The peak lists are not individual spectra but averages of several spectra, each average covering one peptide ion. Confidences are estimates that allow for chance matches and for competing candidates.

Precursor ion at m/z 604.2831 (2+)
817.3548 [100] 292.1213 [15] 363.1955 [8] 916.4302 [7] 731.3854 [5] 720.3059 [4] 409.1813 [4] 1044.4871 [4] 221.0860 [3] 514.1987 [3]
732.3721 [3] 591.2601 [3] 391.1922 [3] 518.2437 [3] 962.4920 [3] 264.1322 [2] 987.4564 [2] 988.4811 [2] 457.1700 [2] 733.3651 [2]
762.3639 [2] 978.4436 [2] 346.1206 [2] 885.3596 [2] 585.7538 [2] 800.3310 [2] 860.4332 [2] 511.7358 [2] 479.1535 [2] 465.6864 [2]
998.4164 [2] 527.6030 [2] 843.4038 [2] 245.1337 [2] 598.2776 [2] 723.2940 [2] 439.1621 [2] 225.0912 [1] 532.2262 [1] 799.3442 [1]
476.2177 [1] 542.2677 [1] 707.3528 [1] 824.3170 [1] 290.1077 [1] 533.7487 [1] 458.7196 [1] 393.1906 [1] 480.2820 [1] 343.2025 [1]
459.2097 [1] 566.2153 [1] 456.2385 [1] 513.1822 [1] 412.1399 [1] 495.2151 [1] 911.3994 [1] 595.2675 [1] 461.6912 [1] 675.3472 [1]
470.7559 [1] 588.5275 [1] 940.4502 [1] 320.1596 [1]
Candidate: YGAVPESEAER
Confidence: very strong
Other contenders: nothing close
Mods: none
Order not shown by the fragments: S7-R11
Matched peaks: b2 221.0860, a3 264.1322, b3 292.1213, internal-ESE 346.1206, a4 363.1955, b4 391.1922, y7^2 409.1813, y8^2 458.7196, internal-PESEA 514.1987, y5 591.2601, prec-H2O^2 595.2675, y6 720.3059, y7-H2O 799.3442, y7-NH3 800.3310, y7 817.3548, y8 916.4302, y9 987.4564, y10 1044.4871

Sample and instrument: Species sampled: Zea mays. The method of fragmentation was CID.